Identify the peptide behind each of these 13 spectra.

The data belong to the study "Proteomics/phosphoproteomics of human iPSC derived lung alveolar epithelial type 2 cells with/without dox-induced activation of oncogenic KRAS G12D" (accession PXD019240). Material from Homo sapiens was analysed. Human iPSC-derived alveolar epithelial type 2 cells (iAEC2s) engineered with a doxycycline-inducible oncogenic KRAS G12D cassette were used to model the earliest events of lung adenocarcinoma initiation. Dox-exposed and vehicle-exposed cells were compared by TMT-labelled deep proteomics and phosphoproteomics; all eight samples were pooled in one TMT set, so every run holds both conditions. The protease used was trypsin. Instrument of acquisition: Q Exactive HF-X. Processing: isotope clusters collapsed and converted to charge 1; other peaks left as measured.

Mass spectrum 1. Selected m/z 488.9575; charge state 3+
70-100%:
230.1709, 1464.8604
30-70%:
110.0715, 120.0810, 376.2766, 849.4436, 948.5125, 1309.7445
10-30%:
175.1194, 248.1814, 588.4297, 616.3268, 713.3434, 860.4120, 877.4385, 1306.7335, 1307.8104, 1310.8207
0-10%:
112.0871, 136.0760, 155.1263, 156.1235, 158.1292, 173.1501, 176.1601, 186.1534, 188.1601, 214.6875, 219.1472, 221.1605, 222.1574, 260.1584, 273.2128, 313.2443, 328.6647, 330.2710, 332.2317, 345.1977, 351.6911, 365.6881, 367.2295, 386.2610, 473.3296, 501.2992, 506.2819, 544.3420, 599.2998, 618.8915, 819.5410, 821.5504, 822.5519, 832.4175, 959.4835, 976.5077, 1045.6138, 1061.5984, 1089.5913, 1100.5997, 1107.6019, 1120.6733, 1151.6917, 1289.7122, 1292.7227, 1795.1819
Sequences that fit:
* (tmt)-DRDGGFVLK(tmt) 99%
Mods: a TMT 6/10/11-plex tag on the N-terminus and a TMT 6/10/11-plex tag on K9; Precursor mass error: +0.3 ppm; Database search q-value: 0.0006
Ions assigned: imm. R-NH3 (112.0871), imm. F (120.0810), intact tag (230.1709), b4-NH3^2 (328.6647), b1 (345.1977), b5^2 (365.6881), y1 (376.2766), b2 (501.2992), y3 (588.4297), b3-NH3 (599.2998), b3 (616.3268), b5-NH3 (713.3434), a6 (849.4436), b6-NH3 (860.4120), b6 (877.4385), a7 (948.5125), b7-NH3 (959.4835), b7 (976.5077), a8 (1061.5984), b8 (1089.5913), y8 (1120.6733), p (1464.8604)

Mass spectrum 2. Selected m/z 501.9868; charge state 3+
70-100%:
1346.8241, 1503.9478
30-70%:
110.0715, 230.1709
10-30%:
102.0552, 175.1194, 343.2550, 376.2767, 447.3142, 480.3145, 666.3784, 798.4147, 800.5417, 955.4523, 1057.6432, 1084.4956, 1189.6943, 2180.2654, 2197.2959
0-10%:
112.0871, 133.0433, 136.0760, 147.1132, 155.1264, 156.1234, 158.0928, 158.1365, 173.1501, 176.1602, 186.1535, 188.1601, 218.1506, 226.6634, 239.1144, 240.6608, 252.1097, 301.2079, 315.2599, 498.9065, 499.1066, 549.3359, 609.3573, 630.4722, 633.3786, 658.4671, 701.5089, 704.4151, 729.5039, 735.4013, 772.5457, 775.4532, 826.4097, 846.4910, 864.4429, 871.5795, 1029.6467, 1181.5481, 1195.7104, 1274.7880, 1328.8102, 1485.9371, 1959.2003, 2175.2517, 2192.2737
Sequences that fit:
* (tmt)-AK(tmt)AAAGEAK(tmt) 90%
Mods: a TMT 6/10/11-plex tag on the N-terminus, a TMT 6/10/11-plex tag on K2 and a TMT 6/10/11-plex tag on K9; Precursor mass error: -0.2 ppm; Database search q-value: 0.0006
Ions assigned: imm. E (102.0552), intact tag (230.1709), b1 (301.2079), y1 (376.2767), y2 (447.3142), a2 (630.4722), y4 (633.3786), b2 (658.4671), a3 (701.5089), y5 (704.4151), b3 (729.5039), a4 (772.5457), y6 (775.4532), b4 (800.5417), y7 (846.4910), b5 (871.5795), a7 (1029.6467), b7 (1057.6432), p (1503.9478)

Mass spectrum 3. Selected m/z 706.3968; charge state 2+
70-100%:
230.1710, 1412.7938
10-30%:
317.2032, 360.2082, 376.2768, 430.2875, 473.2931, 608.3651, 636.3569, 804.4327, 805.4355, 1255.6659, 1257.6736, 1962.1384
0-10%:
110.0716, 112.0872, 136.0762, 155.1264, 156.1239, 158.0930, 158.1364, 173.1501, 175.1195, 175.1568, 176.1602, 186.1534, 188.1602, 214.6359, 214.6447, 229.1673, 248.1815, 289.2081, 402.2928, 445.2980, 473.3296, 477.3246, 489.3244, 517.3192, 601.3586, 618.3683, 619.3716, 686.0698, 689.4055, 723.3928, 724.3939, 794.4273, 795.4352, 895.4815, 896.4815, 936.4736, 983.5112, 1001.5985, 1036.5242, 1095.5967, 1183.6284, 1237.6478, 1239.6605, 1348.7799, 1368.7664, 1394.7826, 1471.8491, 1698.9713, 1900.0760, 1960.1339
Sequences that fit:
* (tmt)-SLSTADMTK(tmt) 99%
Mods: a TMT 6/10/11-plex tag on the N-terminus and a TMT 6/10/11-plex tag on K9; Precursor mass error: -0.3 ppm; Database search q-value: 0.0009
Ions assigned: intact tag (230.1710), a1 (289.2081), b1 (317.2032), y1 (376.2768), a2 (402.2928), b2 (430.2875), y2 (477.3246), a3 (489.3244), b3 (517.3192), y3 (608.3651), b4 (618.3683), b5 (689.4055), y4 (723.3928), y5 (794.4273), b6 (804.4327), y6 (895.4815), b8 (1036.5242), y8 (1095.5967)

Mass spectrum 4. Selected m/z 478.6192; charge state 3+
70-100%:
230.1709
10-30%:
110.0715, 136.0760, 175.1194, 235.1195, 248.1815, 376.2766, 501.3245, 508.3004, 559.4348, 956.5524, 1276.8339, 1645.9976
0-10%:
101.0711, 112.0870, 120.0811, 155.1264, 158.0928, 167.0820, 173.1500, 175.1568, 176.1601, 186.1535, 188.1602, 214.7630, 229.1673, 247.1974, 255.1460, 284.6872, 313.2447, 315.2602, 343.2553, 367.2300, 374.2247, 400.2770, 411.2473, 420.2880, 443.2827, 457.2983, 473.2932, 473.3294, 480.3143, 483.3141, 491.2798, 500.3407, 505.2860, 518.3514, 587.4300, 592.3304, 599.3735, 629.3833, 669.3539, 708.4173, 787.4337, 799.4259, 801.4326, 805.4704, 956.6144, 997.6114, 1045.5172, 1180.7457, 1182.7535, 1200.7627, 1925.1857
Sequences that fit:
* (tmt)-LGTQPSLPHVR 99%
Mods: a TMT 6/10/11-plex tag on the N-terminus; Precursor mass error: +0.3 ppm; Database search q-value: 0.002
Ions assigned: imm. Q (101.0711), imm. H (110.0715), imm. R-NH3 (112.0870), y1-NH3 (158.0928), y1 (175.1194), intact tag (230.1709), a1 (315.2602), b1 (343.2553), b2 (400.2770), y3 (411.2473), a3 (473.3294), b3-H2O (483.3141), b3 (501.3245), y4 (508.3004), b4 (629.3833), y6 (708.4173), y7 (805.4704)

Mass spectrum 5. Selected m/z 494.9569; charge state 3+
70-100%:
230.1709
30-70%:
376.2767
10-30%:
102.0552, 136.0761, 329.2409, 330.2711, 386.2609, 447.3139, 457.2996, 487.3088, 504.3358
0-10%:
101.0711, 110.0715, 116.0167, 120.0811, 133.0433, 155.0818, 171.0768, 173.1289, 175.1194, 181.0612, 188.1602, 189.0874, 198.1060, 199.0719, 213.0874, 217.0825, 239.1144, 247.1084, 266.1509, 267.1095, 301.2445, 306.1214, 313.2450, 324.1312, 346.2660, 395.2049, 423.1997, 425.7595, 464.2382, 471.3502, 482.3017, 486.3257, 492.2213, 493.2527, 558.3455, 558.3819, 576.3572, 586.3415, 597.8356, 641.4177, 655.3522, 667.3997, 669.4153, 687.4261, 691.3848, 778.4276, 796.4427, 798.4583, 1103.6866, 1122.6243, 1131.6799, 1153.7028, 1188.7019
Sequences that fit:
* (tmt)-VASISFDASK(tmt) 85%
Mods: a TMT 6/10/11-plex tag on the N-terminus and a TMT 6/10/11-plex tag on K10; Precursor mass error: -0.5 ppm; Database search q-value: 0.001
Ions assigned: imm. F (120.0811), intact tag (230.1709), a1 (301.2445), b1 (329.2409), y1 (376.2767), b3 (487.3088), b5-H2O (669.4153), b5 (687.4261), y5-H2O (778.4276), y5 (796.4427)

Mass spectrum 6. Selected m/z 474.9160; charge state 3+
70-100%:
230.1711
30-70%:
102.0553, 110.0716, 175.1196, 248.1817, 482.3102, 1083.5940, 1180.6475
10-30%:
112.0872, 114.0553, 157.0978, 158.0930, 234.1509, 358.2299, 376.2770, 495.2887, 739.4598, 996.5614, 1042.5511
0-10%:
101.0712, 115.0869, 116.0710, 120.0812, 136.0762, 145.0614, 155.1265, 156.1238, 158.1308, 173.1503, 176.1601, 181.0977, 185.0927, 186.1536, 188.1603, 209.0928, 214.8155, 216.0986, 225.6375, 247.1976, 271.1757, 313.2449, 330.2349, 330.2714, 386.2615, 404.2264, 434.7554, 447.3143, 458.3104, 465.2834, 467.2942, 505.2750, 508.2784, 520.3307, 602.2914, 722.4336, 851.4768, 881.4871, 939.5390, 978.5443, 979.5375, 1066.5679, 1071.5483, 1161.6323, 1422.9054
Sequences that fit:
* (ac)-AEPSGAETRPPIR 99%
Mods: acetylation on the N-terminus; Precursor mass error: -0.1 ppm; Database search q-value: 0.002
Ions assigned: imm. E (102.0553), imm. R-NH3 (112.0872), b1 (114.0553), y1-NH3 (158.0930), y1 (175.1196), internal SGA (216.0986), y2-NH3 (271.1757), y7^2 (434.7554), y4-NH3 (465.2834), y4 (482.3102), y6-NH3 (722.4336), y6 (739.4598), y7-NH3 (851.4768), y8 (939.5390), y9-H2O (978.5443), y9-NH3 (979.5375), y9 (996.5614), y10-NH3 (1066.5679), y10 (1083.5940), y11 (1180.6475)

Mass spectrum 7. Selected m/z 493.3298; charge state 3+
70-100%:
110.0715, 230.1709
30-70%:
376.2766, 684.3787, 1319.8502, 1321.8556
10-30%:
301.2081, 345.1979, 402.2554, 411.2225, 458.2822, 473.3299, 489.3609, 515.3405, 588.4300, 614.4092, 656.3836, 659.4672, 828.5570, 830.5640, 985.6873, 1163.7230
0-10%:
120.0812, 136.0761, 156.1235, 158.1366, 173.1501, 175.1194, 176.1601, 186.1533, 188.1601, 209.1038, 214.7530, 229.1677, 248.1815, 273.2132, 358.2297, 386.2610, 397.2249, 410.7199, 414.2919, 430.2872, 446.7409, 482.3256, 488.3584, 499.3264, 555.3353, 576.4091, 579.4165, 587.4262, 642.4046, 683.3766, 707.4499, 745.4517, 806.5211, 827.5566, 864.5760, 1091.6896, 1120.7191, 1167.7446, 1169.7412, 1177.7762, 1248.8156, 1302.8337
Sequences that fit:
* (tmt)-ATLVMK(tmt)K(tmt) 90%
Mods: a TMT 6/10/11-plex tag on the N-terminus, a TMT 6/10/11-plex tag on K6 and a TMT 6/10/11-plex tag on K7; Precursor mass error: +0.4 ppm; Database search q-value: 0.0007
Ions assigned: intact tag (230.1709), a1 (273.2132), b1 (301.2081), y1 (376.2766), b2 (402.2554), y4^2 (482.3256), b3 (515.3405), b4 (614.4092), b5 (745.4517), y3 (864.5760), y6 (1177.7762)

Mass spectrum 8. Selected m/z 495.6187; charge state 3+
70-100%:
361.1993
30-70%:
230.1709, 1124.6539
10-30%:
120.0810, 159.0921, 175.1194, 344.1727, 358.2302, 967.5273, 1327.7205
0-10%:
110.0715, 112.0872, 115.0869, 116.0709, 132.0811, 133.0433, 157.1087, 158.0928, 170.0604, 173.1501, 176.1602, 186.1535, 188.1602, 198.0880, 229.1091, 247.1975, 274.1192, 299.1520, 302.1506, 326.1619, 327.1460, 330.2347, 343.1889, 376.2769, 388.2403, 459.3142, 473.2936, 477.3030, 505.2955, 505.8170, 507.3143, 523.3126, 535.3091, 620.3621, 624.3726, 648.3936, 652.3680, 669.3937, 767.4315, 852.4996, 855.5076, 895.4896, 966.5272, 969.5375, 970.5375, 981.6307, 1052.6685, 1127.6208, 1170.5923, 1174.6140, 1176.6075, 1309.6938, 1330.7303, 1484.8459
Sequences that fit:
* (tmt)-QFFK(tmt)DWR 95%
Mods: a TMT 6/10/11-plex tag on the N-terminus and a TMT 6/10/11-plex tag on K4; Precursor mass error: +0.1 ppm; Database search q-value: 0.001
Ions assigned: imm. R-NH3 (112.0872), imm. F (120.0810), y1-H2O (157.1087), y1-NH3 (158.0928), imm. W (159.0921), y1 (175.1194), intact tag (230.1709), a1 (330.2347), y2-H2O (343.1889), y2-NH3 (344.1727), b1 (358.2302), y2 (361.1993), internal K(tmt)D (473.2936), a2 (477.3030), b2 (505.2955), internal FK(tmt)D (620.3621), a3 (624.3726), b3 (652.3680), internal FFK(tmt)D (767.4315), b5 (1124.6539), y6 (1127.6208), p (1484.8459)

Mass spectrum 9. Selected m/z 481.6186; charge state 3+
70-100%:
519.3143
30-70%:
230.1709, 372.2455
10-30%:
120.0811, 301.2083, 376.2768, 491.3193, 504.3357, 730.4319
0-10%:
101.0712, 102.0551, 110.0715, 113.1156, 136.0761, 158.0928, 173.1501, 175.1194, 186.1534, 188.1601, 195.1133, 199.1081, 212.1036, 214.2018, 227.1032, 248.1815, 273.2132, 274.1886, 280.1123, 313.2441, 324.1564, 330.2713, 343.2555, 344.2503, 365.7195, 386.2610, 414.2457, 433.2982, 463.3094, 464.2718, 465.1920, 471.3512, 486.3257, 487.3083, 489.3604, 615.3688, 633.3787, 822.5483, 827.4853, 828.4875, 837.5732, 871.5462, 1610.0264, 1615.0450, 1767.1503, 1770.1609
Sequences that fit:
* (tmt)-AAFPPPEQK(tmt) 99%
Mods: a TMT 6/10/11-plex tag on the N-terminus and a TMT 6/10/11-plex tag on K9; Precursor mass error: +0.3 ppm; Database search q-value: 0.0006
Ions assigned: imm. Q (101.0712), imm. E (102.0551), imm. F (120.0811), internal PP (195.1133), internal PE-CO (199.1081), internal PE (227.1032), intact tag (230.1709), a1 (273.2132), b1 (301.2083), internal PPE (324.1564), a2 (344.2503), y4^2 (365.7195), b2 (372.2455), y1 (376.2768), y5^2 (414.2457), y2-H2O (486.3257), y2-NH3 (487.3083), a3 (491.3193), y2 (504.3357), b3 (519.3143), y3-H2O (615.3688), y3 (633.3787), y4 (730.4319), y5 (827.4853)

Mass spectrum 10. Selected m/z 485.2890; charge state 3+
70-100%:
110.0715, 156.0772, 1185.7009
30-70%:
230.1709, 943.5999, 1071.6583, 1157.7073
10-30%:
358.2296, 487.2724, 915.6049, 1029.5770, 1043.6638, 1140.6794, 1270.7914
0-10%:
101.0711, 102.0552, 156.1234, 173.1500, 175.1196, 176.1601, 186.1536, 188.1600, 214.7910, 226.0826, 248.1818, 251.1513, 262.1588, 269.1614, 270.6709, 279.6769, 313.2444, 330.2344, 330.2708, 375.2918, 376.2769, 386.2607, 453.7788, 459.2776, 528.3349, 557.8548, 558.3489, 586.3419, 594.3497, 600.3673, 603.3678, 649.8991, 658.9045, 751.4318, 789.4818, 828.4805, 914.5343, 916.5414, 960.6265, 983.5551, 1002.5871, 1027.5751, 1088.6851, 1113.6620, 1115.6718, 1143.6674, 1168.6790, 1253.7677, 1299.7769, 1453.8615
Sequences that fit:
* (tmt)-QEVK(tmt)QNLH 99%
Mods: a TMT 6/10/11-plex tag on the N-terminus and a TMT 6/10/11-plex tag on K4; Precursor mass error: -0.2 ppm; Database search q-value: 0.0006
Ions assigned: imm. Q (101.0711), imm. E (102.0552), imm. H (110.0715), y1 (156.0772), intact tag (230.1709), y2-H2O (251.1513), y2 (269.1614), a1 (330.2344), b1 (358.2296), a2 (459.2776), b2 (487.2724), a3 (558.3489), b3 (586.3419), internal K(tmt)QN (600.3673), b7^2 (649.8991), a4 (915.6049), b4 (943.5999), a5 (1043.6638), b5 (1071.6583), a6 (1157.7073), b6-NH3 (1168.6790), b6 (1185.7009), p (1453.8615)

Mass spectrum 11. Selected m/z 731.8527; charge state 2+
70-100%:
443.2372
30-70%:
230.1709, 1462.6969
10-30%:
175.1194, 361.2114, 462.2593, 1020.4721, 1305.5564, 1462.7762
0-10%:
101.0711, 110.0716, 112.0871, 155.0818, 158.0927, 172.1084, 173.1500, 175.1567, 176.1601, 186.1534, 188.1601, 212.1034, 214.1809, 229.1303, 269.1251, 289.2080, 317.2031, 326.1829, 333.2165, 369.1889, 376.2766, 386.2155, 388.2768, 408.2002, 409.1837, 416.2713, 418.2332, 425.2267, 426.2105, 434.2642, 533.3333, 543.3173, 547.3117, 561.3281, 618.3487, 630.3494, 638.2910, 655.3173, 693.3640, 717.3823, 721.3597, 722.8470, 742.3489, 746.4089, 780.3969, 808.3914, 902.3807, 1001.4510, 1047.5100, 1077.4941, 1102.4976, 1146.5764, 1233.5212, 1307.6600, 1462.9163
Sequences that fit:
* (tmt)-MTVC(cam)SPDGPGGR 99%
Mods: a TMT 6/10/11-plex tag on the N-terminus and carbamidomethylation on C4; Precursor mass error: +0.1 ppm; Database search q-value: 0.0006
Ions assigned: imm. R-NH3 (112.0871), internal GP (155.0818), y1-NH3 (158.0927), y1 (175.1194), internal GPG (212.1034), intact tag (230.1709), internal GPGG (269.1251), a1 (333.2165), b1 (361.2114), y4-NH3 (369.1889), y4 (386.2155), y5-NH3 (426.2105), a2 (434.2642), y5 (443.2372), b2 (462.2593), a3 (533.3333), b3-H2O (543.3173), b3 (561.3281), y7-NH3 (638.2910), y7 (655.3173), a4 (693.3640), b4 (721.3597), p-H2O^2 (722.8470), y8 (742.3489), a5 (780.3969), b5 (808.3914), y9 (902.3807), y10 (1001.4510), b7 (1020.4721), b8 (1077.4941), y11 (1102.4976), p (1462.6969)

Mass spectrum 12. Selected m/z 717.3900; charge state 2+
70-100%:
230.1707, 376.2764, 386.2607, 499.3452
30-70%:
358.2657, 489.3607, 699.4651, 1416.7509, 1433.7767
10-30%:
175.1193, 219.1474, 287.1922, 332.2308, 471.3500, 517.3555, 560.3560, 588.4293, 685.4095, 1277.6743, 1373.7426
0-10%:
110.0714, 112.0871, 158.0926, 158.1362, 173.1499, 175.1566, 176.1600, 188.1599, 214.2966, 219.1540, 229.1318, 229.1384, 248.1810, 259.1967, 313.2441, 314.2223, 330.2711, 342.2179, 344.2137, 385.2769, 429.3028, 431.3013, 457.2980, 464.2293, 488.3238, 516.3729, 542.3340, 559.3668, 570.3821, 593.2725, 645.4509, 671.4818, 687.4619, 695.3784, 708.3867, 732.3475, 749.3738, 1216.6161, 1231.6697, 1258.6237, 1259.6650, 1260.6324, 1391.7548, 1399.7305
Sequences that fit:
* (tmt)-NLIDRETGMR 90%
Mods: a TMT 6/10/11-plex tag on the N-terminus; Precursor mass error: -0.3 ppm; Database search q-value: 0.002
Ions assigned: imm. R-NH3 (112.0871), y1-NH3 (158.0926), y1 (175.1193), intact tag (230.1707), b1 (344.2137), a2 (429.3028), b2 (457.2980), y4 (464.2293), b3 (570.3821), y5 (593.2725), b4 (685.4095), p-H2O^2 (708.3867), y6-NH3 (732.3475), y6 (749.3738), a9 (1231.6697), b9 (1259.6650), p (1433.7767)

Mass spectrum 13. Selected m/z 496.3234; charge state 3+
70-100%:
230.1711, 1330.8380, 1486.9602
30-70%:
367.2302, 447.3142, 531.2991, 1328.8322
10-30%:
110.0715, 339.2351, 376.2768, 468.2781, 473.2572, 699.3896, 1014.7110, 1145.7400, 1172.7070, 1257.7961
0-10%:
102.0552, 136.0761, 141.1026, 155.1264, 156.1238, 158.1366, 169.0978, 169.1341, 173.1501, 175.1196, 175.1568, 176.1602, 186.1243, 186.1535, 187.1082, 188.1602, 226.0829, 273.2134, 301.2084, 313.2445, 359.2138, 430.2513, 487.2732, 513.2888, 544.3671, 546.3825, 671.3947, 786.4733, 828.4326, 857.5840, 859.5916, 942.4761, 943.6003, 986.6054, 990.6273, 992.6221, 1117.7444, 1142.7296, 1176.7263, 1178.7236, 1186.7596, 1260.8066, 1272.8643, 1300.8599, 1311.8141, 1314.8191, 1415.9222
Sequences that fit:
* (tmt)-AGDIK(tmt)K(tmt)PA 90%
Mods: a TMT 6/10/11-plex tag on the N-terminus, a TMT 6/10/11-plex tag on K5 and a TMT 6/10/11-plex tag on K6; Precursor mass error: -0.3 ppm; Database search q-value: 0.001
Ions assigned: y2-H2O (169.0978), y2 (187.1082), intact tag (230.1711), a1 (273.2134), b1 (301.2084), b3 (473.2572), y3 (544.3671), b5 (943.6003), y5 (1014.7110), y7 (1186.7596), a6 (1272.8643), b6 (1300.8599), p (1486.9602)